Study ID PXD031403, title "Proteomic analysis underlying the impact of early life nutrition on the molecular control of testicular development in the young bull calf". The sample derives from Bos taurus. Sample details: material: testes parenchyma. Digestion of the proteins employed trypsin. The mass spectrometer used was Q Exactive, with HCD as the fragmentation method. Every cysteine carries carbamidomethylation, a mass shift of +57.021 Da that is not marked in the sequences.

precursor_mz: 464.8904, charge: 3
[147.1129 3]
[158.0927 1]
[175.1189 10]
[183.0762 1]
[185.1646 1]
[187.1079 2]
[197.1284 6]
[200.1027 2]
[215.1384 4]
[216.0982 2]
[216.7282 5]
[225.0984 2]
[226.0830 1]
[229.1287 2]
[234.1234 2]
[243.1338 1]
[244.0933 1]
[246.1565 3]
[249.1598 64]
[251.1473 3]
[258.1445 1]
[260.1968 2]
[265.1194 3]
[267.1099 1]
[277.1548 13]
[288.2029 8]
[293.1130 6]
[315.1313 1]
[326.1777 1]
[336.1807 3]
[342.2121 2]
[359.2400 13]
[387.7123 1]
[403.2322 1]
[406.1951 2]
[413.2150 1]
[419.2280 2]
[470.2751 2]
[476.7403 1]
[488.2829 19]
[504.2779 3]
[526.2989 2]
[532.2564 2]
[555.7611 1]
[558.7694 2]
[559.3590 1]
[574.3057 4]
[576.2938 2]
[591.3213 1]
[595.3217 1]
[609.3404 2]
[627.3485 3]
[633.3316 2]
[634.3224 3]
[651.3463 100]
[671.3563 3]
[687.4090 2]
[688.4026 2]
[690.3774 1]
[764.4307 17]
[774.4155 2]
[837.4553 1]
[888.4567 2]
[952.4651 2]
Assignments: y1 (147.1129); y2 (260.1968); y4 (526.2989); y5 (627.3485); y6 (774.4155); y6^2+ (387.7123); y7 (888.4567); b2 (244.0933); y5-18 (609.3404); b2-18 (226.0830); a2 (216.0982)
Suggested sequence: NENFNFTEHLK
Confidence in the match: highly likely
Calculated monoisotopic mass: 1391.6470 Da
Mass error: +1.7 ppm
Cleavages seen: 7 of 10
Source protein: Haptoglobin (HP, Q2TBU0)
Location: 282-292
Protein's organism: Bos taurus
Observed mass: 1391.649 Da